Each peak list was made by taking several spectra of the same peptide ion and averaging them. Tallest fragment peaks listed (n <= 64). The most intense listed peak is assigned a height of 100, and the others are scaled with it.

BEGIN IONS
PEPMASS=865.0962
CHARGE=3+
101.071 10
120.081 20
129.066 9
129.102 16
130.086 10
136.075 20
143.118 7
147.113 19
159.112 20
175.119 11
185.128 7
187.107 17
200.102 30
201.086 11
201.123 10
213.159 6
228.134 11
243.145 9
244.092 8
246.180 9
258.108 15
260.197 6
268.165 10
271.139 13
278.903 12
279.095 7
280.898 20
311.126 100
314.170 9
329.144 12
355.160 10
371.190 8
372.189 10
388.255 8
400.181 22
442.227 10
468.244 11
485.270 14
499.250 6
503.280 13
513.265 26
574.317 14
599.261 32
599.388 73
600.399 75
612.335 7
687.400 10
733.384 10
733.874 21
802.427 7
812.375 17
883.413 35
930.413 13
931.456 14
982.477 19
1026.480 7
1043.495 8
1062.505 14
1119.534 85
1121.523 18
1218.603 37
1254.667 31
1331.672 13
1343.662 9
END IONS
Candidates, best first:
  SVANSQDIDLVVNANAVAYNSSDVK 0.90
Modifications: none; Intensity explained: 21%; Cleavages seen: 9 of 24; Order taken from the database: S1-V2, A3-N4, S5-D9, V11-A16, Y19-D23
Marked peaks: Q immonium at 101.071, y1-H2O at 129.102, y1-NH3 at 130.086, Y immonium at 136.075, y1 at 147.113, a2 at 159.112, b2 at 187.107, y2 at 246.180, b4-NH3 at 355.160, b4 at 372.189, y7 at 812.375, y8 at 883.413, b9 at 930.413, y9 at 982.477, b10-NH3 at 1026.480, b10 at 1043.495

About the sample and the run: Species of origin: Escherichia coli. Fragmentation = HCD.